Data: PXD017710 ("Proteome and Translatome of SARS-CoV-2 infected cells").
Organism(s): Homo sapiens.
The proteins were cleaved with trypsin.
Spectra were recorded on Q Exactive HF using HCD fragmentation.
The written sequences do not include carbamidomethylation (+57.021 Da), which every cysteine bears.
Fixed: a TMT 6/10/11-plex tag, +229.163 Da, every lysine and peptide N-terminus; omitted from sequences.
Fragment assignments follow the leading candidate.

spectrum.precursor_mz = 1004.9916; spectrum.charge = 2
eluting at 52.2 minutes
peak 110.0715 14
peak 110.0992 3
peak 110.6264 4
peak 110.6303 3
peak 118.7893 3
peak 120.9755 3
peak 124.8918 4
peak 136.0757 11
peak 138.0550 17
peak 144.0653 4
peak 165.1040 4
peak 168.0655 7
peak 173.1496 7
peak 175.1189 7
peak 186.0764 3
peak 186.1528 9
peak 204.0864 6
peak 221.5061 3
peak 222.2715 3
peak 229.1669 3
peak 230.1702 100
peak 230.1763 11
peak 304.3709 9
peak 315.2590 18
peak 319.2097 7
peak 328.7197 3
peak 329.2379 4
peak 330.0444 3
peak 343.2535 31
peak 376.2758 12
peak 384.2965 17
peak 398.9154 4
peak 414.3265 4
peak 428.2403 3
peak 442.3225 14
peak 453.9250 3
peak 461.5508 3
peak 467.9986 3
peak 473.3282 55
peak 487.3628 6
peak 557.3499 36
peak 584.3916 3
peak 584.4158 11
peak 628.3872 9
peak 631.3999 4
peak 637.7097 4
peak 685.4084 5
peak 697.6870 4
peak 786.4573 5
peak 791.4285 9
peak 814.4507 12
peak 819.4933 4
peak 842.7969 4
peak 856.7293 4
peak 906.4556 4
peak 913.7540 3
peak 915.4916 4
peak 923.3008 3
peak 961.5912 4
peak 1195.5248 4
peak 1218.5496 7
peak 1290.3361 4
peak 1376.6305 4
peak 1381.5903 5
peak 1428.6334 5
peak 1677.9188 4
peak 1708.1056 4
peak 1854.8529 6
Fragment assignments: y1 +K 376.28, y2 +P 473.33, y4 +GT 631.40, y5 +C 791.43, y6 +D 906.46, y8 +EC 1195.52, y10 +GE 1381.59, b1 +L 343.25, b2 +V 442.32, b3 +D 557.35, b4 +A 628.39, b5 +G 685.41, b6 +E 814.45, b9 +ECD 1218.55, a1 315.26, a2 414.33, a6 786.46, cleaved tag 230.17
Candidate: LVDAGEECDCGTPK, probability 99%
Modified residues: only the fixed ones
Calculated mass: 2007.9647 Da
Mass error: +2.0 ppm
Backbone bonds with an ion: 11 of 13
Species: Homo sapiens
Order not shown by the fragments: E7-C8, G11-T12